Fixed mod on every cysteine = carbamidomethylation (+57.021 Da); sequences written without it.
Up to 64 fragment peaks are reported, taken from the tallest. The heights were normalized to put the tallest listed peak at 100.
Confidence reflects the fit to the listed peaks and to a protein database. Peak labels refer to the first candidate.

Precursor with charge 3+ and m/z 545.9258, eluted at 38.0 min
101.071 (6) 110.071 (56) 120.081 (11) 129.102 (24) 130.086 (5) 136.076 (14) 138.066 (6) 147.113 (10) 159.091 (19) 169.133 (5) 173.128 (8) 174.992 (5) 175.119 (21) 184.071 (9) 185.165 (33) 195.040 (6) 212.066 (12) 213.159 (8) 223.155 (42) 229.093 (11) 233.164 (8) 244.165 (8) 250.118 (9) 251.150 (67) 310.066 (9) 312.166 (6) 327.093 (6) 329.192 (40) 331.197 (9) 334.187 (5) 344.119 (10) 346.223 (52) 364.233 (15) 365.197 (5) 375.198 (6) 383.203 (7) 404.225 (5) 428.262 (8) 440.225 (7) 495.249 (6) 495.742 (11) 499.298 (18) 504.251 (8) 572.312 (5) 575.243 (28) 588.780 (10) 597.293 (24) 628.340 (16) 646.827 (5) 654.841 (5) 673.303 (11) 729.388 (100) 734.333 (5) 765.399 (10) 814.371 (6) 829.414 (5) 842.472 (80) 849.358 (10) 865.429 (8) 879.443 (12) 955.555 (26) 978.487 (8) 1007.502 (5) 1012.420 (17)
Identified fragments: 101.07 -> Imm-Q, 110.07 -> Imm-H, 159.09 -> Imm-W, 175.12 -> y1, 212.07 -> b2-NH3, 229.09 -> b2, 312.17 -> y3-NH3, 327.09 -> b3-NH3, 329.19 -> y3, 344.12 -> b3, 383.20 -> y7++, 428.26 -> y4, 440.23 -> y8++, 495.25 -> y9-H2O++, 495.74 -> y9-NH3++, 499.30 -> y5, 504.25 -> y9++, 588.78 -> y10-NH3++, 597.29 -> y10++, 628.34 -> y6, 646.83 -> y11++, 765.40 -> y7, 879.44 -> y8, 1007.50 -> y9
Possible sequences:
1) NNDVWQNHEAVPGR - 0.99
Formula: C69H102N24O23
Bonds covered: 11 of 13
Species: Homo sapiens
Precursor neutral mass: 1634.756 Da
Residues the ladder does not order: P12-G13
Likely also present: HLLPVETQR [z=2] - 251.15 -> b2, 364.23 -> b3, 404.23 -> y3, 729.39 -> y6, 842.47 -> y7, 955.56 -> y8

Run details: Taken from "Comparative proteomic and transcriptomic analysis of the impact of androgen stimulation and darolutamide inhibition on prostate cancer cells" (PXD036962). The sample originates from Homo sapiens. Experimental condition: strain: VCaP; material: prostate cancer cell line. Digestion: trypsin. Fragmentation: HCD; instrument: Q Exactive Plus.